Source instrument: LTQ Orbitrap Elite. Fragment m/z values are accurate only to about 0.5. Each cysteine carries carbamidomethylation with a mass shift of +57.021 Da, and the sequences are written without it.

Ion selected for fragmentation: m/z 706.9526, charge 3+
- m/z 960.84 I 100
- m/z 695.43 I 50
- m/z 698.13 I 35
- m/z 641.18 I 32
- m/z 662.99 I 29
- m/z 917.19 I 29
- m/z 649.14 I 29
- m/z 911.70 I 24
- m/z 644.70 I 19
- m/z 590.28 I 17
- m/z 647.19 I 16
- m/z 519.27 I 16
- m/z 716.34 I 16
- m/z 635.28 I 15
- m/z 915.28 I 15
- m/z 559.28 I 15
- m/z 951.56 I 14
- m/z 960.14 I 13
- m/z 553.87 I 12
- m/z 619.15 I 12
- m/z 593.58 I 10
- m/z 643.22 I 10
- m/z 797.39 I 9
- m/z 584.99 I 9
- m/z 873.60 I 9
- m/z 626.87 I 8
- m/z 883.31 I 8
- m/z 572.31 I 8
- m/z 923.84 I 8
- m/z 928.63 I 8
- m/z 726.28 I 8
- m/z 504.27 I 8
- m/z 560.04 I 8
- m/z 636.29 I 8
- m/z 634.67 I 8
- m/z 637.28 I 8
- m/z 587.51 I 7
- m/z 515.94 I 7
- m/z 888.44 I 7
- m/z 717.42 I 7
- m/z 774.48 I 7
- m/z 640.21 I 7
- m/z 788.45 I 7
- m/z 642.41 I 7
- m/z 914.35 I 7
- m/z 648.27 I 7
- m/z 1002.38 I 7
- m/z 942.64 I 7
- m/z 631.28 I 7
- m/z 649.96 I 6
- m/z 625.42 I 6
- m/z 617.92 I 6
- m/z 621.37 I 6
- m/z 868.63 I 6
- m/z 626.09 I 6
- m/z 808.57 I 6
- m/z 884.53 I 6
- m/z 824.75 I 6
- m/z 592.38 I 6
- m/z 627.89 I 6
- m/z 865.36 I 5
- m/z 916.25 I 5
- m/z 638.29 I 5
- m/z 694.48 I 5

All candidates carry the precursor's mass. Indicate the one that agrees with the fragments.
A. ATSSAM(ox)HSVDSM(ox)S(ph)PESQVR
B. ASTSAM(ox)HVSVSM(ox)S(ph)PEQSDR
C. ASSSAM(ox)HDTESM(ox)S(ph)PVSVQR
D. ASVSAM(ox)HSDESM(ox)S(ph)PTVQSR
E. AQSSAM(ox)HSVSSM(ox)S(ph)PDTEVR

E, peptide AQSSAM(ox)HSVSSM(ox)S(ph)PDTEVR.

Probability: 95%
Fragment annotation:
504.27	y4
553.87	y10-H3PO4 2+
559.28	y9 2+
619.15	y5
695.43	y12 2+
716.34	y6
717.42	y6 isotope
873.60	y15 2+
883.31	y7
915.28	b9
916.25	b9 isotope
917.19	y16 2+
923.84	b18-H3PO4 2+ or b17 2+
960.84	y17 2+
1002.38	b10